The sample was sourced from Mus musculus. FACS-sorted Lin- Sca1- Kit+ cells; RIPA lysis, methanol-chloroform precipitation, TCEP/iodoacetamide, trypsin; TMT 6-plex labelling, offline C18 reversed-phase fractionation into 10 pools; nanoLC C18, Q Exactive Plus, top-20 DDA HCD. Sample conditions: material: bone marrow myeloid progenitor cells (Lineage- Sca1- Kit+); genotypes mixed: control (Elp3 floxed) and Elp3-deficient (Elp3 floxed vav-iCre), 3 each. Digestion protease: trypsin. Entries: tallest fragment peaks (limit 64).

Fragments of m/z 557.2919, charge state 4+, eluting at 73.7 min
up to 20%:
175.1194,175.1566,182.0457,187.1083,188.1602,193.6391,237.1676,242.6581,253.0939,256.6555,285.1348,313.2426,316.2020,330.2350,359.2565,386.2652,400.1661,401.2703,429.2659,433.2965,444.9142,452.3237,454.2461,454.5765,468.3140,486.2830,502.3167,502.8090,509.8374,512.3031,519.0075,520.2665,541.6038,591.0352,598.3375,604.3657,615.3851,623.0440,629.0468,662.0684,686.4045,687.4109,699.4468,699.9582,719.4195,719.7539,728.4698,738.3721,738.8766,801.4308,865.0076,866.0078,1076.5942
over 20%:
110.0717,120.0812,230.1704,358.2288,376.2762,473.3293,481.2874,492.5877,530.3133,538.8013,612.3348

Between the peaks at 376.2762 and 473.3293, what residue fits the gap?
The residue matching the gap of 97.0531 is proline (P), residue mass 97.0528.

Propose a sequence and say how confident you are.
(tmt)-RVFITDDFHDM(ox)MPK(tmt) (0.95)

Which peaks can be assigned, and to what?
mz,ion
538.8013,b7²⁺
110.0717,immonium H
473.3293,y2
230.1704,intact tag
376.2762,y1
492.5877,b10³⁺
120.0812,immonium F
612.3348,b8²⁺
481.2874,b6²⁺
1076.5942,b7
615.3851,b3-NH3
468.3140,b2-NH3
687.4109,y4-CH4SO
253.0939,int(HD)
738.8766,b10²⁺ iso1
604.3657,y3
285.1348,int(FH)
237.1676,y2²⁺
738.3721,b10²⁺
541.6038,b11³⁺
454.5765,b9³⁺ iso1
454.2461,b9³⁺
728.4698,b4-NH3
193.6391,b1²⁺

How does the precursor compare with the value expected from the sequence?
Compared with the calculated m/z (557.2917), the error amounts to +0.3 ppm.

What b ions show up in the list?
b1, b6, b7, b8, b9, b10 and b11.